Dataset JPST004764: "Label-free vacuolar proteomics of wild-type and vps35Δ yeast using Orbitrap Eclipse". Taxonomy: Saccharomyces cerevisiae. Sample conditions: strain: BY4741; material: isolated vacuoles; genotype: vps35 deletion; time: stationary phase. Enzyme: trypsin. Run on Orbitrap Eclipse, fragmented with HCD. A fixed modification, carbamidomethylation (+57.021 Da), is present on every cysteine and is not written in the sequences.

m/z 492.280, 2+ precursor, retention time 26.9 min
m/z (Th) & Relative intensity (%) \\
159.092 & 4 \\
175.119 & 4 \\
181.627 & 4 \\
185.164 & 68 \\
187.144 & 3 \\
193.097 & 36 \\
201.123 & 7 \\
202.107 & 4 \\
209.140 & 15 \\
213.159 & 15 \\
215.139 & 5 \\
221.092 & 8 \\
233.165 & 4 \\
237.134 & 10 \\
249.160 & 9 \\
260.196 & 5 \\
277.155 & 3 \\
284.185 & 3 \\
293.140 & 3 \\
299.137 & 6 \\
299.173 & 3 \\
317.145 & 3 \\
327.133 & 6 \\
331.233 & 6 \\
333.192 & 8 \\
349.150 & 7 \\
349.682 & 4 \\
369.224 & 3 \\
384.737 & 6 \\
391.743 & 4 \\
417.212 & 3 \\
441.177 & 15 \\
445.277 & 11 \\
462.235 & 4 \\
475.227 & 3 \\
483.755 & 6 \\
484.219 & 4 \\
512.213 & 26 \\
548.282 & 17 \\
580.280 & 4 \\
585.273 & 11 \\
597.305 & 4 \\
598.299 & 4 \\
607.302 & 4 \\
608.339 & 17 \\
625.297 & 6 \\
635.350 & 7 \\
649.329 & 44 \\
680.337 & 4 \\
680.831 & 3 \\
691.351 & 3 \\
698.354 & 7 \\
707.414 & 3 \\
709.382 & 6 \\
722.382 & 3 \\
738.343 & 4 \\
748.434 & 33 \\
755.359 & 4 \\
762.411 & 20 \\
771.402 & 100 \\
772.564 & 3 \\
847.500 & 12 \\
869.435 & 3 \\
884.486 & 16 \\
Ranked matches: {"VIYYNAIK": "99%"}
Formula: C48H74N10O12
Protein: Triacylglycerol lipase 3 (TGL3, P40308)
Position in protein: 65-72
Organism: Saccharomyces cerevisiae
Neutral mass: 982.545 Da
Order not fixed by the main ion series: I7-K8
Marked peaks: 260.196: y2, 331.233: y3, 445.277: y4, 608.339: y5, 771.402: y6, 884.486: y7, 213.159: b2, 185.164: a2, 299.173: internal NAI, 349.150: internal YNA, 441.177: internal YYN, 462.235: internal YNAI, 512.213: internal YYNA